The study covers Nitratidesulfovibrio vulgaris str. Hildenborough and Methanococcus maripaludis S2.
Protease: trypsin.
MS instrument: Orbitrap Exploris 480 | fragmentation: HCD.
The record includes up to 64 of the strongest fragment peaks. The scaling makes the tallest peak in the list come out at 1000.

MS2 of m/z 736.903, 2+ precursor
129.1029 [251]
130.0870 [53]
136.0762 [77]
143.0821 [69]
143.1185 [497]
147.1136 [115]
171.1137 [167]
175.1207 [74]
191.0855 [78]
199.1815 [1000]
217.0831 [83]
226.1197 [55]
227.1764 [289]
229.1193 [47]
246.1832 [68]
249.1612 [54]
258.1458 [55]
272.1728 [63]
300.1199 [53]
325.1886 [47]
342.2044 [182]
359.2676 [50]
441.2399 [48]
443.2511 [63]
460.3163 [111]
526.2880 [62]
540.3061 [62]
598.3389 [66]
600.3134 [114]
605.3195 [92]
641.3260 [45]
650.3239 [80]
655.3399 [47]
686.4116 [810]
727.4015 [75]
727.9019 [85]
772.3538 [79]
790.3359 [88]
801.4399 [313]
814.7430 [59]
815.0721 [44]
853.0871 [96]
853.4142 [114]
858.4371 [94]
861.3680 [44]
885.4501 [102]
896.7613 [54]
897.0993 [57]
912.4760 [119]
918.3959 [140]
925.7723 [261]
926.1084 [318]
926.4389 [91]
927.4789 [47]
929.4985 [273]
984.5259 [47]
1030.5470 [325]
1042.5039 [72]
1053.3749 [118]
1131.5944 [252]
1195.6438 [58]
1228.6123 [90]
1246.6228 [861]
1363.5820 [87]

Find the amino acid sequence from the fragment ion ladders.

At charge 2+, a precursor m/z of 736.903 gives a neutral mass of 1471.791 Da.

y series, C-terminal residue first, counted from water plus a proton (19.018):
y1 147.1136: +128.0958 = K
y2 246.1832: +99.0696 = V
y3 359.2676: +113.0844 = L/I
y4 460.3163: +101.0487 = T
y6 686.4116: +226.0953 = a gap that may be E + P (this step gives no order)
y7 801.4399: +115.0283 = D
y8 929.4985: +128.0586 = Q
y9 1030.5470: +101.0485 = T
y10 1131.5944: +101.0474 = T
y11 1246.6228: +115.0284 = D
MH+ - last y ion: 226.18 = perhaps L/I + L/I

b series, read from the N-terminus, beginning at a proton (1.007):
b2 227.1764: +226.1691 = perhaps L/I + L/I
b3 342.2044: +115.0280 = D
b4 443.2511: +101.0467 = T

Sequence with mass gaps: {226.1691}DTTQD{226.0953}TLVK. Each L may be isoleucine.

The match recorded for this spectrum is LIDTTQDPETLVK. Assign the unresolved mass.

The gap of 226.1691 is LI, calculated 226.168.
The gap of 226.0953 is PE, calculated 226.095.
Whole peptide: calculated 1471.777 Da, measured 1471.791.

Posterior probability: 99%
Labelled peaks:
- a2, 199.1815
- y11, 1246.6228
- y6, 686.4116
- y9, 1030.5470
- y7, 801.4399
- b2, 227.1764
- y8, 929.4985
- y10, 1131.5944
- y1-H2O, 129.1029
- b3, 342.2044
- y8-NH3, 912.4760
- y1, 147.1136
- y4, 460.3163
- y11-H2O, 1228.6123
- internal DT, 217.0831
- y2, 246.1832
- b4, 443.2511
- internal PETLV, 540.3061
- b5-H2O, 526.2880
- y1-NH3, 130.0870
- y3, 359.2676
- internal PETL, 441.2399
- internal ID, 229.1193
- b6-NH3, 655.3399